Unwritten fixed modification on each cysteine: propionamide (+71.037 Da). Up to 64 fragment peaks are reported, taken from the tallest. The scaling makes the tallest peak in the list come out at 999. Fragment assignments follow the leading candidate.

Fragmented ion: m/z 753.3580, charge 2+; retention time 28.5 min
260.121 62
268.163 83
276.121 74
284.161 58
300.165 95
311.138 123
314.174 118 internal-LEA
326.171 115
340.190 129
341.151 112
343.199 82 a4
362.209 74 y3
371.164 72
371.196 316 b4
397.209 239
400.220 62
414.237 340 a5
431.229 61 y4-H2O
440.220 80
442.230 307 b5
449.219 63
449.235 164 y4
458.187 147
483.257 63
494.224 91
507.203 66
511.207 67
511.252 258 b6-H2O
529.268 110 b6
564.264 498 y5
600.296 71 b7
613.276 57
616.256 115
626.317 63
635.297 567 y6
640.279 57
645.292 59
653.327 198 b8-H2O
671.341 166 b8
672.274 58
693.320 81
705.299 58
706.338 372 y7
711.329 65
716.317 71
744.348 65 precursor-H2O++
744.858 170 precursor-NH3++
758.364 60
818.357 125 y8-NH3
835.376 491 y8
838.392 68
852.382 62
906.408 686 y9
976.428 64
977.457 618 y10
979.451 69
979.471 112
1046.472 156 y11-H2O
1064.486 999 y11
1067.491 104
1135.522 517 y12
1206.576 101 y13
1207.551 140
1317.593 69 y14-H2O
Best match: GLEAASAAEAADSSQK [high]
Modified residues: none; Molecular formula: C60H100N18O27; Monoisotopic mass: 1504.7005 Da; Precursor mass error: +0.6 ppm; Cleavages seen: 11 of 15; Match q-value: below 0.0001; Protein: Testis-specific Y-encoded-like protein 4 (TSPYL4, Q9UJ04); Residues: 99-114; Organism: Homo sapiens; Order taken from the database: G1-E3, S14-K16

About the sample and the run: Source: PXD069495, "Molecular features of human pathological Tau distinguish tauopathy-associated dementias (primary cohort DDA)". Sample species: Homo sapiens. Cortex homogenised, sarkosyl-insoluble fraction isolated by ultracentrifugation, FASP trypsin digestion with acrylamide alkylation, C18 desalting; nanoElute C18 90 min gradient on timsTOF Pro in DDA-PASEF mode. Sample conditions: material: cerebral cortex; clinical group: Alzheimer disease; extract: sarkosyl-insoluble fraction. The peptides come from proteins digested with trypsin. The mass spectrometer used for acquisition was timsTOF Pro.